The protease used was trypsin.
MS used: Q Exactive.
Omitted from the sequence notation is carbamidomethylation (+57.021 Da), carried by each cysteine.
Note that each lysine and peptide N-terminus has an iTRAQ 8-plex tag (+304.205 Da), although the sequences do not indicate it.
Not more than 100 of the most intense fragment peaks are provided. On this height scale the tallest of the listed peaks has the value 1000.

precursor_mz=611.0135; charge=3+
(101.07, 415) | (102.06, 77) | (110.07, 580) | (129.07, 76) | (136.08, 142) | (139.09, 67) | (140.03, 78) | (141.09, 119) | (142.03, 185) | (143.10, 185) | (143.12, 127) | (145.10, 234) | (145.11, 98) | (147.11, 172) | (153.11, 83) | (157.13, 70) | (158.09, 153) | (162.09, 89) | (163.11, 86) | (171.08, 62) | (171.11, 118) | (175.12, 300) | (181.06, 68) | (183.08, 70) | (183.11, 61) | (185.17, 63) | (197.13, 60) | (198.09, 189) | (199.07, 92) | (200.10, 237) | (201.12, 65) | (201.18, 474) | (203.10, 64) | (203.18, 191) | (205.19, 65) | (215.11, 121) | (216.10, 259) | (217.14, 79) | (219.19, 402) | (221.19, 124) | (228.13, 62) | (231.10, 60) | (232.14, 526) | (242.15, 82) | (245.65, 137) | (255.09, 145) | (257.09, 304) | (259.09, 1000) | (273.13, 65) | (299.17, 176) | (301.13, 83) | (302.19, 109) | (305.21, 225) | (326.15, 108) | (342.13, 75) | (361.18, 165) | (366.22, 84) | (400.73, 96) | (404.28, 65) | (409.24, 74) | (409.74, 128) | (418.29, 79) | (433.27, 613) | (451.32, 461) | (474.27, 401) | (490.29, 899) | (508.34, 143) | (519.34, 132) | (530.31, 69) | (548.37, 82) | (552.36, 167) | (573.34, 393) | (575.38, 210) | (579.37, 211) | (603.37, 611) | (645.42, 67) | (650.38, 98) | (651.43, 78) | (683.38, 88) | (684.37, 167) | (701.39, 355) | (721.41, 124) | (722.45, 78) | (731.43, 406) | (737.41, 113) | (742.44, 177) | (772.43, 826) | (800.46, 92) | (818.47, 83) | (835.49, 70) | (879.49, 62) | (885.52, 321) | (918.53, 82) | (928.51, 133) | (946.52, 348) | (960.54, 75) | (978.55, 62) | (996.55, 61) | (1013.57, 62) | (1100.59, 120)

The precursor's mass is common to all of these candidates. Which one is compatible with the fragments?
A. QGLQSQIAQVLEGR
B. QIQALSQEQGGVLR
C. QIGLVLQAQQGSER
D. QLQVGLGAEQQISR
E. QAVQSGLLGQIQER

Answer: A, QGLQSQIAQVLEGR.

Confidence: near certain
Fragment annotation:
- 490.29: b2
- 772.43: y7
- 433.27: b1
- 603.37: b3
- 232.14: y2
- 101.07: imm(Q)
- 731.43: b4
- 474.27: y4
- 573.34: y5
- 701.39: y6
- 946.52: b6
- 885.52: y8
- 175.12: y1
- 216.10: internal QS
- 200.10: internal AQ
- 305.21: intact tag
- 575.38: a3
- 198.09: internal QS-H2O
- 299.17: internal GLQ
- 684.37: y6-NH3
- 361.18: y3
- 158.09: y1-NH3
- 928.51: b6-H2O
- 143.12: internal GL-CO
- 215.11: y2-NH3
- 1100.59: y10
- 171.11: internal GL
- 800.46: b5-H2O
- 683.38: y6-H2O
- 818.47: b5
- 242.15: internal LQ
- 918.53: a6
- 102.06: imm(E)
- 228.13: internal QV
- 1013.57: y9
- 996.55: y9-NH3